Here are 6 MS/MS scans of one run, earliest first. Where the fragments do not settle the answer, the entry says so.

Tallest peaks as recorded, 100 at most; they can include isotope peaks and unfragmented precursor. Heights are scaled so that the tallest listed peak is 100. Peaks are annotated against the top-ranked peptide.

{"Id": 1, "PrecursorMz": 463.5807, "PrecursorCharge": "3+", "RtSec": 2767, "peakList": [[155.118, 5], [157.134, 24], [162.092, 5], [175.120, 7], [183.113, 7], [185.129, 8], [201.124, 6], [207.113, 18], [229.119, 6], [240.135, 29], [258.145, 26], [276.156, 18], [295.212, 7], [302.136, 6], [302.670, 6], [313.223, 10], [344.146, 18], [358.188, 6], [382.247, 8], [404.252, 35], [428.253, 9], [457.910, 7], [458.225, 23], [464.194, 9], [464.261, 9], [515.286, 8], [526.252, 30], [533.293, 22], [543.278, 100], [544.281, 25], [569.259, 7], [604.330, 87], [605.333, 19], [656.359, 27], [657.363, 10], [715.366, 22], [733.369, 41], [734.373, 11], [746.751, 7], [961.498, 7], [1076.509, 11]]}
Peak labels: b5 at 543.278, y5 at 604.330, y6 at 733.369, y3 at 404.252, b5-NH3 at 526.252, b6 at 656.359, y2-H2O at 258.145, b5 13C at 544.281, internal EAEK at 458.225, y6-H2O at 715.366, y4 at 533.293, y5 13C at 605.333, y2 at 276.156, internal VEN(deam) at 344.146, y6 13C at 734.373, b6 13C at 657.363, b4 at 428.253, y4-H2O at 515.286, b2-NH3 at 183.113, y8 at 961.498, prec-NH3(3+) at 457.910, internal VE-CO at 201.124, internal VE at 229.119, y5(2+) at 302.670, y6-H2O(2+) at 358.188
Assignment: KAVEN(deam)LEAEKEK (confidence 0.98)
Molecular formula: C59H101N15O23 | Observed mass: 1387.720 Da

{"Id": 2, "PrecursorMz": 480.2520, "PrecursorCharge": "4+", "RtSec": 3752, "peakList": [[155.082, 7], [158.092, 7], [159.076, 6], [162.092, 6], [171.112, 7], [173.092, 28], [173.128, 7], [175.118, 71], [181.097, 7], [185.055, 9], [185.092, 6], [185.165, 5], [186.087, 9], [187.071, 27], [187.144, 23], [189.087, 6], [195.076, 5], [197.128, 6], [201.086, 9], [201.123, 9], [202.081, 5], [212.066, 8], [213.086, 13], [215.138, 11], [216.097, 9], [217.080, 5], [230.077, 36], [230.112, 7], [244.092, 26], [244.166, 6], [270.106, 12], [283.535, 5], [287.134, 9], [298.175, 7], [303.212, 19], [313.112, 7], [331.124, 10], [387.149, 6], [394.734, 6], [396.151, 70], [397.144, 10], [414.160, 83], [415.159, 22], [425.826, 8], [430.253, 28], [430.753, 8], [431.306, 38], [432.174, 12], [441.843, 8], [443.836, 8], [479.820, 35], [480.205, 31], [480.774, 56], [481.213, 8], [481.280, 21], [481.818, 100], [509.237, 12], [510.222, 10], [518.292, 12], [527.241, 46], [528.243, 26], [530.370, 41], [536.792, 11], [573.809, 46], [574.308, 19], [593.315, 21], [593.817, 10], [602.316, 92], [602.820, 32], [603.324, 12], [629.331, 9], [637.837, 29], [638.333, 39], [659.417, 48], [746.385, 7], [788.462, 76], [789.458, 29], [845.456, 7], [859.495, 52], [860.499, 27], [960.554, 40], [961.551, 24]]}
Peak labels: no assignments
Assignment: unknown
Observed mass: 1916.979 Da

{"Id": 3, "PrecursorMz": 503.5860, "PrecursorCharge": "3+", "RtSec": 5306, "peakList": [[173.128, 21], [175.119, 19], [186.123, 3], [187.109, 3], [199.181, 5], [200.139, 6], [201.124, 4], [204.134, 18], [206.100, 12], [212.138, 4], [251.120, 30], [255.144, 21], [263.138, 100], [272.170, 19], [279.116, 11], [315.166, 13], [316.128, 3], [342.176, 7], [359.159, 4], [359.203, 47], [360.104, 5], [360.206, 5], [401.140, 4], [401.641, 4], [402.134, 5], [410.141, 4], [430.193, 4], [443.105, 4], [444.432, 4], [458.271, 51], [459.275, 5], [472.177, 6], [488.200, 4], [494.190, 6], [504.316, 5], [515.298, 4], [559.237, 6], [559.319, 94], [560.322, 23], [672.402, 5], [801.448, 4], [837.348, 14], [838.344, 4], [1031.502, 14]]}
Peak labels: y5 at 559.319, y4 at 458.271, y3 at 359.203, a2 at 251.120, y5 13C at 560.322, y2-NH3 at 255.144, internal TV-CO at 173.128, y1 at 175.119, y2 at 272.170, y9 at 1031.502, b7 at 837.348, internal AKD at 315.166, b2 at 279.116, y3-NH3 at 342.176, internal AK at 200.139, y6 at 672.402, internal DN(deam)E at 360.104, y4 13C at 459.275, y3 13C at 360.206, b7 13C at 838.344, y7 at 801.448, internal AKDN(deam) at 430.193, internal KDN(deam)E at 488.200, internal TV at 201.124, internal VS at 187.109
Assignment: MFAKDN(deam)EITVSPR (confidence 0.90)
Molecular formula: C65H105N17O22S | Observed mass: 1507.736 Da

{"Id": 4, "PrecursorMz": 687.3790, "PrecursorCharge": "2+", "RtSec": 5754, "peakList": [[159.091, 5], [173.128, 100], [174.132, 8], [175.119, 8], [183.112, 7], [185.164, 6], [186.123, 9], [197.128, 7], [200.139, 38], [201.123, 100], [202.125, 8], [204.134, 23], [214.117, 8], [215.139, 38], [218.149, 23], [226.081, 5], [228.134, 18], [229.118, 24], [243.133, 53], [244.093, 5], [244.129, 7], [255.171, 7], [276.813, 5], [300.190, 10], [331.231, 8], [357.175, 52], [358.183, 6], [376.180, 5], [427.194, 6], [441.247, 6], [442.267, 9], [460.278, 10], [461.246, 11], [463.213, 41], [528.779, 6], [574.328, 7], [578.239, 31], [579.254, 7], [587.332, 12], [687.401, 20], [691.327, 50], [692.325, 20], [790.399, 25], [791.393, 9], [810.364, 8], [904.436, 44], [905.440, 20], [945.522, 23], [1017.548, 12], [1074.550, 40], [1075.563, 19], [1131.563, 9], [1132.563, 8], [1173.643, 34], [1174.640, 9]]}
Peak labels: no assignments
Assignment: none found
Observed mass: 1372.743 Da

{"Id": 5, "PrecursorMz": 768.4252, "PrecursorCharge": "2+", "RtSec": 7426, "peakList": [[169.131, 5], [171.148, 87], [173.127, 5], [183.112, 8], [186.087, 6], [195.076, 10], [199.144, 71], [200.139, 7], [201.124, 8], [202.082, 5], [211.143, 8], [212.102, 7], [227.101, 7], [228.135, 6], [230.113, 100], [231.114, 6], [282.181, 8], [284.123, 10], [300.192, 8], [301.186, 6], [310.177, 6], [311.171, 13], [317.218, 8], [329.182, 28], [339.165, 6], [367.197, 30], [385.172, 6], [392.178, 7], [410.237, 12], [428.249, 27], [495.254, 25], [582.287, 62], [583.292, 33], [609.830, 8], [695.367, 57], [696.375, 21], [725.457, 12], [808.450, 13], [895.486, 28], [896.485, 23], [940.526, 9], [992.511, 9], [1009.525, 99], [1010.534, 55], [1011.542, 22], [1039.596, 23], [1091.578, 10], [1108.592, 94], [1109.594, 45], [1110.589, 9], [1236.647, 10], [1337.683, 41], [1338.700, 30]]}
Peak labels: internal TQ at 230.113, y9 at 1009.525, y10 at 1108.592, a2 at 171.148, b2 at 199.144, y5 at 582.287, y6 at 695.367, y9 13C at 1010.534, y10 13C at 1109.594, y12 at 1337.683, y5 13C at 583.292, y3 at 367.197, y8 at 895.486, internal VTQ at 329.182, b4 at 428.249, y4 at 495.254, y8 13C at 896.485, y9 13C2 at 1011.542, y6 13C at 696.375, internal VTQ-H2O at 311.171, y7 at 808.450, b4-H2O at 410.237, y11 at 1236.647, y10-NH3 at 1091.578, y9-NH3 at 992.511, y10 13C2 at 1110.589, internal VT-H2O at 183.112, internal VT at 201.124, b3-H2O at 282.181, b3 at 300.192, y11-H2O(2+) at 609.830, internal TQ-H2O at 212.102, internal QV-CO at 200.139, internal QG at 186.087, y2 at 310.177, internal QV at 228.135, internal TQ 13C at 231.114, internal NS at 202.082, internal VT-CO at 173.127
Assignment: VVTQVNSLLSQGYK (confidence 0.99)
Molecular formula: C68H114N18O22 | Observed mass: 1534.836 Da

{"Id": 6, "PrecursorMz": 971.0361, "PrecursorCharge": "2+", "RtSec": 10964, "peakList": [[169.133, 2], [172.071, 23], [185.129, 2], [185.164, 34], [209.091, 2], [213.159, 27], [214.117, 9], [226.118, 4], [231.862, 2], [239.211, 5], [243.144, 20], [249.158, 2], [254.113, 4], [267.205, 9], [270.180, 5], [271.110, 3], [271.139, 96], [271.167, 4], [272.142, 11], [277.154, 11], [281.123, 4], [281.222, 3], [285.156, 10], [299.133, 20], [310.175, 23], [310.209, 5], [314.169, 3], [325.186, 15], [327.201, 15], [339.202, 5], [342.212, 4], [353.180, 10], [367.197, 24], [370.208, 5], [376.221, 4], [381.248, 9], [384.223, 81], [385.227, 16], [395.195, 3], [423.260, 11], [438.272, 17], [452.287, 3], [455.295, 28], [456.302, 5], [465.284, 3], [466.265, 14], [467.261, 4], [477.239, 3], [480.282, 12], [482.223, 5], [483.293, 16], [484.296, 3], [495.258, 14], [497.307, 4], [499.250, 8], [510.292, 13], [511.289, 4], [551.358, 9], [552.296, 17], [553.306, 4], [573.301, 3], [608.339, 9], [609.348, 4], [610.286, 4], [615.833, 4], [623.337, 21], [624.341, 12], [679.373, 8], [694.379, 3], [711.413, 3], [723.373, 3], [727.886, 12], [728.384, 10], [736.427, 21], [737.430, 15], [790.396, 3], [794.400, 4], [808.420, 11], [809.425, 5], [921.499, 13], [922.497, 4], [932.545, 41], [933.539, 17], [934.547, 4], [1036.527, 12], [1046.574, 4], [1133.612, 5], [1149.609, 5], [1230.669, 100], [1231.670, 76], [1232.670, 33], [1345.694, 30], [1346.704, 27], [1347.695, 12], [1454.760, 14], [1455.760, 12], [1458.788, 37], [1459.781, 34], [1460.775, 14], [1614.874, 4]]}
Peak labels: no assignments
Assignment: no confident match
Observed mass: 1940.058 Da

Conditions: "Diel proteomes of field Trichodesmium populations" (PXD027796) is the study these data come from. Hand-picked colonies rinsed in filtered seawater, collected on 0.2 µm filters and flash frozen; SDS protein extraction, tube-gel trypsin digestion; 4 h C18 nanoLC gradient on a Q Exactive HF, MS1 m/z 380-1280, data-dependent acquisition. Conditions of this sample: organism: Trichodesmium; material: colonies of mixed morphology; setting: open ocean surface, subtropical Atlantic; extract: SDS protein extract, tryptic digest. Proteolytic enzyme: trypsin. Instrument | Q Exactive HF.